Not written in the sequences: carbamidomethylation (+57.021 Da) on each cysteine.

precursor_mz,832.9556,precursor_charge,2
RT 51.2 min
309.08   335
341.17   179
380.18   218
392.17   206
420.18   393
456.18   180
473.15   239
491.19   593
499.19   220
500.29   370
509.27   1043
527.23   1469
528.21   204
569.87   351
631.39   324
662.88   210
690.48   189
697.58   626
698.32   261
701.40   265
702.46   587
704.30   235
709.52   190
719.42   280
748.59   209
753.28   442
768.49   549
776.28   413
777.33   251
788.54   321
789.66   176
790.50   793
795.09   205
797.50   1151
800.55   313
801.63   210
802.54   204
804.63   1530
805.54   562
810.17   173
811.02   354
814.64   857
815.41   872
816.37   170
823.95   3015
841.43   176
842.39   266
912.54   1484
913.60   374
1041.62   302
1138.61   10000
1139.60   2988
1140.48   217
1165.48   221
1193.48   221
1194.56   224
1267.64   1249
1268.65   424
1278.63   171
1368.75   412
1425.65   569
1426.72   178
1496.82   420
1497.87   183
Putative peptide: APAGTEPEPIAMLVLR
How sure: 99%
Mods: none
Chemical formula: C74H125N19O22S
Theoretical neutral mass: 1663.8967 Da
Backbone bonds with an ion: 12 of 15
Observed mass: 1663.897 Da
Order not fixed by the main ion series: A1-P2, V14-R16
Interpreted peaks: y4 500.29 | y5 631.39 | y6 702.46 | y7 815.41 | y8 912.54 | y9 1041.62 | y10 1138.61 | y10²⁺ 569.87 | y11 1267.64 | y12 1368.75 | y13 1425.65 | y14 1496.82 | b6 527.23 | b8 753.28 | b12 1165.48 | b13 1278.63 | b5-H2O 380.18 | b6-H2O 509.27 | a6 499.19 | y7-H2O or y15²⁺ 797.50 | p-H2O²⁺ 823.95 | b6 13C 528.21 | y7 13C 816.37 | y8 13C 913.60 | y10 13C 1139.60 | y11 13C 1268.65 | y13 13C 1426.72 | y14 13C 1497.87

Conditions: Mass spectrometer Orbitrap Fusion ETD, fragmentation CID. Fragments were measured at unit resolution, so match them within 0.5 m/z. The sample consists of synthetic peptides.